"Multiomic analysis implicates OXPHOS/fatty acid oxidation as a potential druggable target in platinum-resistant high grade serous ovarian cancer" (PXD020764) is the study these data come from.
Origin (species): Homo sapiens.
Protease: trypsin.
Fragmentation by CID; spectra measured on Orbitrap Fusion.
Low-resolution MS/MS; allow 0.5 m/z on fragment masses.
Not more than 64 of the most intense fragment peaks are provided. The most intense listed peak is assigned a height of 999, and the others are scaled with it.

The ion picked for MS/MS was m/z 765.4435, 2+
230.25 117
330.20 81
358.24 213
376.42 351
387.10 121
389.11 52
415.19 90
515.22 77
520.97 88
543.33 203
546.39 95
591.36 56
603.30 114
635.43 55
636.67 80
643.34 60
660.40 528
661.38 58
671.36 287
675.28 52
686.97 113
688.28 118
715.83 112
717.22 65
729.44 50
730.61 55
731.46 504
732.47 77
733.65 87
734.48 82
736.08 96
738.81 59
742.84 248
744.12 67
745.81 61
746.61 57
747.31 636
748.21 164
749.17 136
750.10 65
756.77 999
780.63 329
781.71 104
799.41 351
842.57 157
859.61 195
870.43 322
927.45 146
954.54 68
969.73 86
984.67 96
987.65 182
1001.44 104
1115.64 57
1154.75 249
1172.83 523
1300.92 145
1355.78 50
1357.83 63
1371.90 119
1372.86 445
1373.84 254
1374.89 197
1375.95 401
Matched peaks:
376.42	y1 +K[TMT6plex]
546.39	y2 +K[Acetyl]
603.30	y3 +G
660.40	y4 +G
731.46	y5 +A
859.61	y6 +Q
987.65	y7 +Q
1115.64	y8 +Q
1172.83	y9 +G
358.24	b1 +[TMT6plex]-Q
415.19	b2 +G
543.33	b3 +Q
671.36	b4 +Q
799.41	b5 +Q
870.43	b6 +A
927.45	b7 +G
330.20	a1
515.22	a3
842.57	y6-NH3 or a6
756.77	p-H2O++
661.38	y4 M+1
732.47	y5 M+1
Top hit: [TMT6plex]-QGQQQAGGK[Acetyl]K[TMT6plex] (confidence 0.99)
Mods: a TMT 6/10/11-plex tag on the N-terminus, acetylation on K9 and a TMT 6/10/11-plex tag on K10
Theoretical neutral mass: 1528.8727 Da
Mass error: -0.2 ppm
Share of listed intensity explained: 50%
Backbone bonds with an ion: 9 of 9
Taxon: Homo sapiens